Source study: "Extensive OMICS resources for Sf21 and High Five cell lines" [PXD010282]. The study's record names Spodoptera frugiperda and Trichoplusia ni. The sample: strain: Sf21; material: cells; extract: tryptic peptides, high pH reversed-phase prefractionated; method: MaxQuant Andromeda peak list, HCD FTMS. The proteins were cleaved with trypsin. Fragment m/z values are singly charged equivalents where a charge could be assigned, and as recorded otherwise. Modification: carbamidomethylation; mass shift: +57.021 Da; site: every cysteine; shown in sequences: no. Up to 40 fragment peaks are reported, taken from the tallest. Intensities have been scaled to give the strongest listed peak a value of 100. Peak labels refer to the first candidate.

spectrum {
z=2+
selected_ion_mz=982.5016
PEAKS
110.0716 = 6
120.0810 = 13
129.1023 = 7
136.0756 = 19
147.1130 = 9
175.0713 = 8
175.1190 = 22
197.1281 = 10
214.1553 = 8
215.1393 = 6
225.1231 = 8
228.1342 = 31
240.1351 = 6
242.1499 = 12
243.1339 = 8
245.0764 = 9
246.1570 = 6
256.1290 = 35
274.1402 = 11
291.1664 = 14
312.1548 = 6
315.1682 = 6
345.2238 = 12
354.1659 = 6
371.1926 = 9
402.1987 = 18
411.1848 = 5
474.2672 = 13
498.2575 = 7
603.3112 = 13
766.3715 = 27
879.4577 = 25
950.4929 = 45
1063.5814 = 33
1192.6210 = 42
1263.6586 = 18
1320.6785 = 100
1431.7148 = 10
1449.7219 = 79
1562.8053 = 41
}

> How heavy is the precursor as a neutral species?
1962.989 Da [(m/z − 1.00728) × 2].

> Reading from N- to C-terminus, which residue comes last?
Arginine, symbol R.

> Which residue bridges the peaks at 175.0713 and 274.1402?
Gap: 99.0689 | Match: valine (V) | Residue mass: 99.0684

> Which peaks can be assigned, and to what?
136.0756 = immonium Y, 175.0713 = b2, 175.1190 = y1, 214.1553 = int QL-CO, 215.1393 = int LE-CO, 225.1231 = int LE-H2O, 228.1342 = int VQ, 242.1499 = int QL, 243.1339 = int LE, 246.1570 = y2, 256.1290 = b3-H2O, 274.1402 = b3, 315.1682 = int SVQ, 345.2238 = y3, 371.1926 = int QLE, 402.1987 = b4, 474.2672 = y4, 498.2575 = b5-NH3, 603.3112 = y5, 766.3715 = y6, 879.4577 = y7, 950.4929 = y8, 1063.5814 = y9, 1192.6210 = y10, 1263.6586 = y11, 1320.6785 = y12, 1431.7148 = y13-H2O, 1449.7219 = y13, 1562.8053 = y14

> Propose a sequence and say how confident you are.
SSVQLEGAELALYEEVAR (very high)